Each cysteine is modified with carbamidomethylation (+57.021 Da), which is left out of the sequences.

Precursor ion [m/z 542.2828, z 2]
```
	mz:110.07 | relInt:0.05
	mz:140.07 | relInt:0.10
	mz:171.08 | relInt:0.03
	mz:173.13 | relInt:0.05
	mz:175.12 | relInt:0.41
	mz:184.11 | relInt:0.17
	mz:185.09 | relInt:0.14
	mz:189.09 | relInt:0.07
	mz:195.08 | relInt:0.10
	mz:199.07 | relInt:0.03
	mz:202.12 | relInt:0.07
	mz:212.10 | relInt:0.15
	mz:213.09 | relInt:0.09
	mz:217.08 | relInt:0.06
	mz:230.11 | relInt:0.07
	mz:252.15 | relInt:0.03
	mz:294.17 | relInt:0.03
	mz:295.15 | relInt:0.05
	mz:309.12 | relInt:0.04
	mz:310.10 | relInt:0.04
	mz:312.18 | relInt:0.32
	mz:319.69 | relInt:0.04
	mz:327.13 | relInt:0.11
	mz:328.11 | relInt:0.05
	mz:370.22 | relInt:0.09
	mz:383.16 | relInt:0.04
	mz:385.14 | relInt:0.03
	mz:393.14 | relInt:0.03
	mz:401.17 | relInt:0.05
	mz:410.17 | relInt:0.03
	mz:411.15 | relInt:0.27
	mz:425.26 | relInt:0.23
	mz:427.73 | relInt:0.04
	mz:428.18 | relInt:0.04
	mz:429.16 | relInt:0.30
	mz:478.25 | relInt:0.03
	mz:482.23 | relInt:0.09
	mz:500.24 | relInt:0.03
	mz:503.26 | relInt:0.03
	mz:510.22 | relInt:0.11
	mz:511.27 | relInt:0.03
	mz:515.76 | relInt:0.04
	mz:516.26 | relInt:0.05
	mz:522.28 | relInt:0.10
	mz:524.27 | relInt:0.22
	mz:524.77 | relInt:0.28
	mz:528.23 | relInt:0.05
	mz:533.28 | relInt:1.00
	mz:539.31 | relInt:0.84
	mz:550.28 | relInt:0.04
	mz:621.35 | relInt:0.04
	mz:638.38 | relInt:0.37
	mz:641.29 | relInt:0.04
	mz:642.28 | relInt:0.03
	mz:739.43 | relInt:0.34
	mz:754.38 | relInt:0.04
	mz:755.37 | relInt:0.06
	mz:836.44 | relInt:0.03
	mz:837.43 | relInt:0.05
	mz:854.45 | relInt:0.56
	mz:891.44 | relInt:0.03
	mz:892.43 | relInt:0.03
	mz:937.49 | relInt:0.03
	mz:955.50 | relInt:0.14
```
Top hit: QTDTVNLHR
How sure: confident
Chemical formula: C44H74N16O16
Explained intensity: 75%
Cleavages seen: 8 of 8
From protein: Ras-related protein Rab-9A (RAB9A, P51151)
Location: 184-192
Protein's organism: Homo sapiens
What each peak is: imm(H) = 110.07 | y1 = 175.12 | internal TD-CO = 189.09 | internal TD-H2O = 199.07 | a2 = 202.12 | b2-H2O = 212.10 | b2-NH3 = 213.09 | internal TD = 217.08 | b2 = 230.11 | y2-H2O = 294.17 | y2-NH3 = 295.15 | y2 = 312.18 | y5(2+) = 319.69 | b3-H2O = 327.13 | b3-NH3 = 328.11 | y6(2+) = 370.22 | y3 = 425.26 | y7(2+) = 427.73 | b4-H2O = 428.18 | b4-NH3 = 429.16 | y8(2+) = 478.25 | y4-NH3 = 522.28 | b5-NH3 = 528.23 | parent-H2O(2+) = 533.28 | y4 = 539.31 | y5-NH3 = 621.35 | y5 = 638.38 | b6-H2O = 641.29 | y6 = 739.43 | b7-H2O = 754.38 | b7-NH3 = 755.37 | y7-H2O = 836.44 | y7-NH3 = 837.43 | y7 = 854.45 | b8-H2O = 891.44 | b8-NH3 = 892.43 | y8-H2O = 937.49 | y8 = 955.50

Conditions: Material from Homo sapiens was analysed. The fragments were produced by HCD.